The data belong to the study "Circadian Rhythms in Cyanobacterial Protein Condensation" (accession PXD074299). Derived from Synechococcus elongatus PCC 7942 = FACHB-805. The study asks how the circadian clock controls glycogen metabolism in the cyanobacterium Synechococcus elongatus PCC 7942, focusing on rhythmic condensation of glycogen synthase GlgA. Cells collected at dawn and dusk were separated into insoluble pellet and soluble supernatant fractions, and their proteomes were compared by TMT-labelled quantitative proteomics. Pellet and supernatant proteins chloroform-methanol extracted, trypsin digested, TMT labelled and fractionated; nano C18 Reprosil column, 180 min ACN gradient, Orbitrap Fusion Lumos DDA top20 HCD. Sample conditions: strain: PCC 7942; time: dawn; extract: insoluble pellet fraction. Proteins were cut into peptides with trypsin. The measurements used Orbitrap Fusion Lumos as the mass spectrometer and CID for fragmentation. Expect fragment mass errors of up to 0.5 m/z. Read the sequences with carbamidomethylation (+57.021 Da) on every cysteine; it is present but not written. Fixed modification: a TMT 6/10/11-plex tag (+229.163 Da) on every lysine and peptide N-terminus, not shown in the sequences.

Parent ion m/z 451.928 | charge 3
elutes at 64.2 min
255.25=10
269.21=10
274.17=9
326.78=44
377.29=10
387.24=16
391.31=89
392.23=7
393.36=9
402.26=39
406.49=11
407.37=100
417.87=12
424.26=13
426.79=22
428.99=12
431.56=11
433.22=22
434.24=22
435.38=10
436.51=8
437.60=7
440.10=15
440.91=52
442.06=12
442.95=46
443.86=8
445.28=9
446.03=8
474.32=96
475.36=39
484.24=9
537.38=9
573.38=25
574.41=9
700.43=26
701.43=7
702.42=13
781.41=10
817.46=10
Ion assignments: 269.21 (b3++), 274.17 (y2), 326.78 (b4++), 387.24 (y3), 391.31 (b5++), 424.26 (b2), 440.91 (b6++), 474.32 (y4), 475.36 (y4 isotope), 484.24 (b7++), 537.38 (b3), 573.38 (y5), 574.41 (y5 isotope), 702.42 (y6), 781.41 (b5), 817.46 (y7)
Best hit: HGLDEVSLVR
Assignment confidence: 99%
Alternatives: none found
Mods: only the fixed ones; Molecular formula: C56[13C]4H101N16[15N]O18; Theoretical neutral mass: 1352.7615 Da; Backbone bonds with an ion: 7 of 9; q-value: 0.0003; Source protein: Bicarbonate transport ATP-binding protein CmpC (cmpC, Q55107); Organism: Synechococcus elongatus; Neutral mass: 1352.762 Da; Residues whose order the peaks leave open: H1-G2, V9-R10